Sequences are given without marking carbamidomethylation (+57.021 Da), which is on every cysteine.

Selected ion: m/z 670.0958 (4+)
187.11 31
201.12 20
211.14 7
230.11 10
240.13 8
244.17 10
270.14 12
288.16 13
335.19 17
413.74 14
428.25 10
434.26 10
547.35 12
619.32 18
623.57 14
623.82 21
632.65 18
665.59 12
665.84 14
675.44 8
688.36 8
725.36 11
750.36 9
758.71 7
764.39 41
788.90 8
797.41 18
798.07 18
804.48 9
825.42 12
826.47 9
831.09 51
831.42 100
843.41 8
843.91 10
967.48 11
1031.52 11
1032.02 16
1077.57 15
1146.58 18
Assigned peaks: y3 +STK at 335.19, y4 +V at 434.26, y5 +L at 547.35, y6 +K at 675.44, y7 +E at 804.48, y13^2 at 788.90, y16^2 +VEE at 967.48, y17^2 +K at 1031.52, y19^3 +TQ at 764.39, y20^3 +V at 797.41, y21^3 +T at 831.09, y21^4 at 623.57, b2 +SV at 187.11, b3 +T at 288.16, b3-H2O at 270.14, b8-NH3 at 826.47, p-H2O^4 at 665.59, p-NH3^4 at 665.84, VT internal at 201.12, TQ internal at 230.11, y21^4 13C at 623.82, y21^3 13C at 831.42, y17^2 13C at 1032.02
Candidates:
1. SVTVTQKVEEHEETFEEKLVSTK - 0.99
PTMs: none
Calculated mass: 2676.3494 Da
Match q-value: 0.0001
Residues the ladder does not order: S1-V2, T5-Q6, V8-E10, H11-E16, S21-K23

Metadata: The study's record names Homo sapiens and Mus musculus. Enzyme used for proteolysis: trypsin. Note that the data were acquired on Q Exactive with HCD fragmentation.